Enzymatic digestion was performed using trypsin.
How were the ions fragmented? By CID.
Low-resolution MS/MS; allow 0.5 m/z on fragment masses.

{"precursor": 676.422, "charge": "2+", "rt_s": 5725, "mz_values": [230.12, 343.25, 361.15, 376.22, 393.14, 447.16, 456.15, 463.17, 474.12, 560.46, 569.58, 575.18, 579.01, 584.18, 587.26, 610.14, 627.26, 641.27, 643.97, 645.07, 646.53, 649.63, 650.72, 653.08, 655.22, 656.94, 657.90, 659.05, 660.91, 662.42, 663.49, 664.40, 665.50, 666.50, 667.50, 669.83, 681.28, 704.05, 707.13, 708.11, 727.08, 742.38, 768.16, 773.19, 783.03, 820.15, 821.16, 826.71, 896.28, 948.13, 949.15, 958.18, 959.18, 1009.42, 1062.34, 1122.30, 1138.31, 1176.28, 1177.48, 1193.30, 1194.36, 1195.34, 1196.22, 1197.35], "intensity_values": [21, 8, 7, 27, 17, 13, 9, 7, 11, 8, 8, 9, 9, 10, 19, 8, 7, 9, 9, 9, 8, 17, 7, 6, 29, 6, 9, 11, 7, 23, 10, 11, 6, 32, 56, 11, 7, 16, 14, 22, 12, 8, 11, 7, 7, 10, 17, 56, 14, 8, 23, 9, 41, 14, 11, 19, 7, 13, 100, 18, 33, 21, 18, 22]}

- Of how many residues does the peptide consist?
  Residues: 8.

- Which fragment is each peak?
  376.22 [y1 +K[TMT6plex]]; 463.17 [y2 +S]; 610.14 [y3 +F]; 681.28 [y4 +A]; 768.16 [y5 +S]; 896.28 [y6 +Q]; 1009.42 [y7 +L]; 343.25 [b1 +[TMT6plex]-L]; 456.15 [b2 +L]; 584.18 [b3 +Q]; 742.38 [b5 +SA]; 667.50 [precursor-18(2+)]

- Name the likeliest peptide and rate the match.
  [TMT6plex]-LLQSAFSK[TMT6plex] (99%)

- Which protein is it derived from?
  Neuroendocrine convertase 1 (Pcsk1, P63239), residues 670 to 677.

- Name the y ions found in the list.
  y1, y2, y3, y4, y5, y6 and y7.

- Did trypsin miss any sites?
  None.

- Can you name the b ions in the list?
  b1, b2, b3 and b5.